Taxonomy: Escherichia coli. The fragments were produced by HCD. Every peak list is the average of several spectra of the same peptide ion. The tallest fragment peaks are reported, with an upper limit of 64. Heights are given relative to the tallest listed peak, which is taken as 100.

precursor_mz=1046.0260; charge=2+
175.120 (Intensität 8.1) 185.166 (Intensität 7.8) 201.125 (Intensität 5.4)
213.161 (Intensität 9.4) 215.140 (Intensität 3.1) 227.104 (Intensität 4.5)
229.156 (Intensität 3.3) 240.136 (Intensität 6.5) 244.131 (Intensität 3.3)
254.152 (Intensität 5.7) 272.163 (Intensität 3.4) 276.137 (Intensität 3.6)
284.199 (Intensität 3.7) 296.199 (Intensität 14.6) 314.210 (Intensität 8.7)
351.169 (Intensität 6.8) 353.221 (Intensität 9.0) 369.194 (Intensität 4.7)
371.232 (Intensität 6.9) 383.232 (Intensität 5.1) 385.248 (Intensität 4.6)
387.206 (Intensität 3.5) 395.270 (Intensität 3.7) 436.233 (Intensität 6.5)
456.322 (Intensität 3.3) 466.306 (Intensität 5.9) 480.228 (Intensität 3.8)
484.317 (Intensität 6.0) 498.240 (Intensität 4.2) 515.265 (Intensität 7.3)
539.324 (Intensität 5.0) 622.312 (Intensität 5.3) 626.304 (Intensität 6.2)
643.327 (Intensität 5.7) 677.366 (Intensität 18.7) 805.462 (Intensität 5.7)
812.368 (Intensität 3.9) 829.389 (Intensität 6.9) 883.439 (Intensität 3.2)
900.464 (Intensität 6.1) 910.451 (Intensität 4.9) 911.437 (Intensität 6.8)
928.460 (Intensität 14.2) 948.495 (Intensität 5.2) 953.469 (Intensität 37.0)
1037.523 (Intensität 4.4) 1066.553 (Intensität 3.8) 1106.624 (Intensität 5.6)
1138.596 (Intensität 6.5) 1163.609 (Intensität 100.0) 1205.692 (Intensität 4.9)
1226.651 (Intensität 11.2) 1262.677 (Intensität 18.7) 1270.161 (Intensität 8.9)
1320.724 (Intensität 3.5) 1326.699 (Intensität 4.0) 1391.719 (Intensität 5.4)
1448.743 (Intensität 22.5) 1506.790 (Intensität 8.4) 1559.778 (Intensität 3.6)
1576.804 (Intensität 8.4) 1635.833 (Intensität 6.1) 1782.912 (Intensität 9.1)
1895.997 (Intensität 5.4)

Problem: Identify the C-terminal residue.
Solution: R, that is, arginine.

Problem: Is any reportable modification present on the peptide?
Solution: Yes. To report: cyclisation to pyroglutamate on Q1.

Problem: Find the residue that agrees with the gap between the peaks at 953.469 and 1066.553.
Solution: Between the peaks lies a gap of 113.084, matching leucine or isoleucine (L/I), for which the residue mass is 113.084.

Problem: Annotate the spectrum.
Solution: y(10) at 1163.61, y(8) at 953.47, y(13) at 1448.74, y(11) at 1262.68, b(8) at 928.46, y(14) at 1576.80, y(1) at 175.12, b(4) at 515.27, b(7) at 829.39, b(8)-NH3 at 911.44, y(4) at 436.23, b(2) at 240.14, b(10) at 1138.60, b(5)-NH3 at 626.30, a(8) at 900.46, b(5) at 643.33, y(12) at 1391.72, y(5) at 622.31, b(8)-H2O at 910.45, b(3)-H2O at 369.19, precursor-NH3 2+ at 1037.52, b(4)-NH3 at 498.24, b(7)-NH3 at 812.37, y(9) at 1066.55, y(14)-NH3 at 1559.78, int FQ at 276.14, b(3) at 387.21

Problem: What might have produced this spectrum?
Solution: Q[Gln->pyro-Glu]KFQQGEVPLPSFWGGFR (secure, 99%)

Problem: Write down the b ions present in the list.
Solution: b2, b3, b4, b5, b7, b8 and b10.

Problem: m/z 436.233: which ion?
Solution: m/z 436.233 is y(4): the last 4 residues (GGFR), charge 1+.

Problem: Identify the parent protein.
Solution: Pyridoxine/pyridoxamine 5'-phosphate oxidase (pdxH, P0AFI7), residues 165 to 182.